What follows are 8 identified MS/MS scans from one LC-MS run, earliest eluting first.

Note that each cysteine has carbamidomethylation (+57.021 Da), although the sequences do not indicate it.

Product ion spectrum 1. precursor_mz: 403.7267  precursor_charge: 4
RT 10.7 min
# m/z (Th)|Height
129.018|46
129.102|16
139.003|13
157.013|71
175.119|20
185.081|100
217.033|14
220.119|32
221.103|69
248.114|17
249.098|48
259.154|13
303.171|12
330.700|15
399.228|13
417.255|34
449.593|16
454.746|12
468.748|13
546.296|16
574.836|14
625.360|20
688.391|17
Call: QHPTVRPHLEGGKR 90%
Mods: none | Protein match: Electron transfer flavoprotein-ubiquinone oxidoreductase (fzeA, A0A0H3C7Z9)
Peaks accounted for:
mz,ion
175.119,y1 +R
417.255,y4 +GGK
546.296,y5 +E
574.836,y10^2+
625.360,y11^2+ +T
449.593,y12^3+ +P
248.114,b2-18
249.098,b2-17
468.748,b8-17^2+
399.228,p-18^4+
688.391,internal PTVRPH

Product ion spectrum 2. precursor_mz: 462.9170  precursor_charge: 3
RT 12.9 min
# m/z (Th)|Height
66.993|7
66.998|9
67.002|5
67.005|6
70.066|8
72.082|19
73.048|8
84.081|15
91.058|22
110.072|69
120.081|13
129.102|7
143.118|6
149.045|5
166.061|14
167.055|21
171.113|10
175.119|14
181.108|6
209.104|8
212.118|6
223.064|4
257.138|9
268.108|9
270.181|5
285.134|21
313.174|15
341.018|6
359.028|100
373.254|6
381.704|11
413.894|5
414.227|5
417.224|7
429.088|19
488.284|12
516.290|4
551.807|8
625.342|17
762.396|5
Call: FHAVVAHHDVVR 99%
Mods: none | Protein match: Phosphatase/phosphohexomutase family protein (CCNA_02181, A0A0H3C8E9)
Peaks accounted for:
mz,ion
175.119,y1 +R
373.254,y3 +VV
488.284,y4 +D
417.224,y7^2+ +AHH
516.290,y9^2+ +VV
551.807,y10^2+ +A
413.894,y11^3+ +H
285.134,b2 +FH
625.342,b6
313.174,b6^2+
762.396,b7 +H
381.704,b7^2+
257.138,a2
143.118,internal AV-28
171.113,internal AV
181.108,internal HA-28
209.104,internal HA
270.181,internal AVV
72.082,V immonium
110.072,H immonium
120.081,F immonium
414.227,y11^3+ isotope

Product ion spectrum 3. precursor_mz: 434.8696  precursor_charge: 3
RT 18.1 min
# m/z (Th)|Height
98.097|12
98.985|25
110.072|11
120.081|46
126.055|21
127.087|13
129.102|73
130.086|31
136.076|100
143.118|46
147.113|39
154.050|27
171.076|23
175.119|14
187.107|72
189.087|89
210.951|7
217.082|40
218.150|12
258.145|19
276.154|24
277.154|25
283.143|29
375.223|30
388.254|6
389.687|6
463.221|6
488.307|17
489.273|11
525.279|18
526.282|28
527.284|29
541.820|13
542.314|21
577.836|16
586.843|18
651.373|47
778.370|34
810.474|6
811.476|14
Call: DVYFSSDARDK 90%
Mods: none | Protein match: Chaperonin GroEL (groEL, B8H163)
Peaks accounted for:
mz,ion
147.113,y1 +K
489.273,y4 +ARD
778.370,y7 +SSD
389.687,y7^2+
463.221,y8^2+ +F
129.102,y1-18
130.086,y1-17
187.107,a2
120.081,F immonium
136.076,Y immonium

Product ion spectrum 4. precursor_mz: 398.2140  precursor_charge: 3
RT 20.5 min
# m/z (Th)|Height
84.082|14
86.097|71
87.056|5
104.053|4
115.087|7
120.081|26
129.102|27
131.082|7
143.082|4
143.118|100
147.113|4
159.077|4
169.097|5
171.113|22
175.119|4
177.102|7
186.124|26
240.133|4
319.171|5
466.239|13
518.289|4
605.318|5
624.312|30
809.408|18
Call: GLNVGFSGGEKK 90%
Mods: none | Protein match: ATP-dependent transporter SufC (sufC, A0A0H3C8K7)
Peaks accounted for:
mz,ion
147.113,y1 +K
518.289,y5
605.318,y6 +S
809.408,y8 +GF
171.113,b2 +GL
129.102,y1-18
143.118,a2
84.082,K-17 immonium
86.097,L/I immonium
87.056,N immonium
120.081,F immonium

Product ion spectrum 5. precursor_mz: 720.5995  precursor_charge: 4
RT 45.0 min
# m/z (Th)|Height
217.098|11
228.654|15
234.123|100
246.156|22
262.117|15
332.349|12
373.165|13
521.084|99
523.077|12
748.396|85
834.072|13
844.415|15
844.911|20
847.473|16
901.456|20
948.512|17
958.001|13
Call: NFTQCDSLLIGKDCAAHTVPYIEAR 90%
Mods: only the fixed ones | Protein match: ABC transporter-associated protein SufB (sufB, A0A0H3C9H3)
Peaks accounted for:
mz,ion
246.156,y2 +AR
748.396,y6
847.473,y7 +V
948.512,y8 +T
844.415,y15^2+
262.117,b2 +NF
234.123,a2
844.911,y15^2+ isotope

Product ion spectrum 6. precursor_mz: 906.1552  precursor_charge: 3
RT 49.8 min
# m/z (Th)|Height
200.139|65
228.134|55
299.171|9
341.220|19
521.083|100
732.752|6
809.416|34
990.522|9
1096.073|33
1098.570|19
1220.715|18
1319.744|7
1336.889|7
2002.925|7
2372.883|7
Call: NIIANPNCSTAQLVVALKPLHDEAK 90%
Mods: only the fixed ones | Protein match: Aspartate-semialdehyde dehydrogenase (asd, A0A0H3C356)
Peaks accounted for:
mz,ion
809.416,y7
1220.715,y11
1319.744,y12 +V
990.522,y18^2+
1096.073,y20^2+ +PN
228.134,b2 +NI
341.220,b3 +I
200.139,a2
299.171,internal IAN

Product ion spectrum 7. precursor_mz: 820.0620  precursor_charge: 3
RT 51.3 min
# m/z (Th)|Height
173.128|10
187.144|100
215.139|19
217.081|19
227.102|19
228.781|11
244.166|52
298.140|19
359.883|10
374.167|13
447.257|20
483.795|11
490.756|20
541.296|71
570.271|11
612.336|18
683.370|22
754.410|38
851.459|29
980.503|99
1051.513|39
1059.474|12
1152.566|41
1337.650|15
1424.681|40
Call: TDAQGFDALASLSSNPEAAAPAEPK 90%
Mods: none | Protein match: Small ribosomal subunit protein uS9 (rpsI, B8H554)
Peaks accounted for:
mz,ion
244.166,y2 +PK
541.296,y5 +PAE
612.336,y6 +A
683.370,y7 +A
754.410,y8 +A
980.503,y10 +PE
490.756,y10^2+
217.081,b2 +TD
1059.474,b11-18
227.102,internal PE
298.140,internal PEA

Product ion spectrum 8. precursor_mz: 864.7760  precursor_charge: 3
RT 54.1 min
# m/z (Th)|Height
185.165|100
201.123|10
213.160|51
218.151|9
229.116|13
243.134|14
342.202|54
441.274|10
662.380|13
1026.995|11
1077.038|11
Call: VIEVVSDDAELEGEIGKM(+15.99)PFSIAK 90%
Mods: oxidation on M18 | Protein match: Transcription termination/antitermination protein NusA (nusA, A0A0H3C3M7)
Peaks accounted for:
mz,ion
218.151,y2 +AK
1026.995,y19^2+
213.160,b2 +VI
342.202,b3 +E
441.274,b4 +V
201.123,y2-17
185.165,a2
243.134,internal IE

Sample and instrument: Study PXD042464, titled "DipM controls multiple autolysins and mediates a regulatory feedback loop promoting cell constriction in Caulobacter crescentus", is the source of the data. The biological material was derived from Caulobacter vibrioides. Conditions of this sample: strain: NA1000 derivative; material: cells; extract: anti-FLAG co-immunoprecipitation after formaldehyde crosslinking. Proteolytic enzyme: trypsin. Spectra from Q Exactive Plus, fragmentation method HCD.